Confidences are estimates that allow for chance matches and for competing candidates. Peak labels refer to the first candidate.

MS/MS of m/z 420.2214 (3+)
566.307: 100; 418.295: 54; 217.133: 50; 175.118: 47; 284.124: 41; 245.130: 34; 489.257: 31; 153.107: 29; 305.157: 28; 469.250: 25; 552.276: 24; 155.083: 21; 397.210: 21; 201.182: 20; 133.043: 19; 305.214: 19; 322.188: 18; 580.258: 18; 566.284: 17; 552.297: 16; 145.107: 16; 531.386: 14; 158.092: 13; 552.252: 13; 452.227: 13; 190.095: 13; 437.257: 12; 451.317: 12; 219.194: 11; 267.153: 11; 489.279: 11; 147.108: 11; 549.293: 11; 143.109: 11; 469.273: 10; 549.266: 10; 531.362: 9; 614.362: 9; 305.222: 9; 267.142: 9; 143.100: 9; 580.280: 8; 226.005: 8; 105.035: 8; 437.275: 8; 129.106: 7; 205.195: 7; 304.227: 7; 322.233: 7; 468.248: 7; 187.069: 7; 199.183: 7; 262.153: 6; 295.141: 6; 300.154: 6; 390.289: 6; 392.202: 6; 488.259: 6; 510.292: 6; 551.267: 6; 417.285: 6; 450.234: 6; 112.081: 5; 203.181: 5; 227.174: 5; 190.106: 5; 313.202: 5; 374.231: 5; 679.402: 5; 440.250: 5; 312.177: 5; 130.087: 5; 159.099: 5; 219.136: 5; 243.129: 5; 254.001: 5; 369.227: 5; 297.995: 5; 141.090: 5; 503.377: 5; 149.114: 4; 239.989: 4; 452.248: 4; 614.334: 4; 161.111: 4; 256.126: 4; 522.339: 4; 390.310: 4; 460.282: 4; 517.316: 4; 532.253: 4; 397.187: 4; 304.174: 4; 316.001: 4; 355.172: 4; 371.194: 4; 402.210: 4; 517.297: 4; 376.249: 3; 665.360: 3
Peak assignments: 175.118 = y1; 322.188 = y2; 469.250 = y3; 566.307 = y4; 679.402 = y5; 580.280 = b2; 158.092 = y1-17; 305.157 = y2-17; 452.227 = y3-17; 552.276 = a2; 665.360 = a3; 133.043 = immonium C(cam); 305.214 = cleaved tag
Peptide: [iTRAQ8plex]-DC[Carbamidomethyl]IPFFR
Posterior probability: 0.98
Modifications: an iTRAQ 8-plex tag on the N-terminus and carbamidomethylation on C2; Formula: C51[13C]7H87N14[15N]O14S; Precursor mass error: -4.7 ppm; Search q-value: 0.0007; Order taken from the database: D1-C2

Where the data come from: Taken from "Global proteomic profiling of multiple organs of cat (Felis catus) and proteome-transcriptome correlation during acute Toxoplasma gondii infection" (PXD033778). Sample from Felis catus. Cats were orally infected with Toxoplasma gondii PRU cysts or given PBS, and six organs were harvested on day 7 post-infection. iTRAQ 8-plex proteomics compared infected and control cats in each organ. Conditions of this sample: time: 7 days post-infection. Proteolytic enzyme: trypsin. Which instrument? TripleTOF 5600.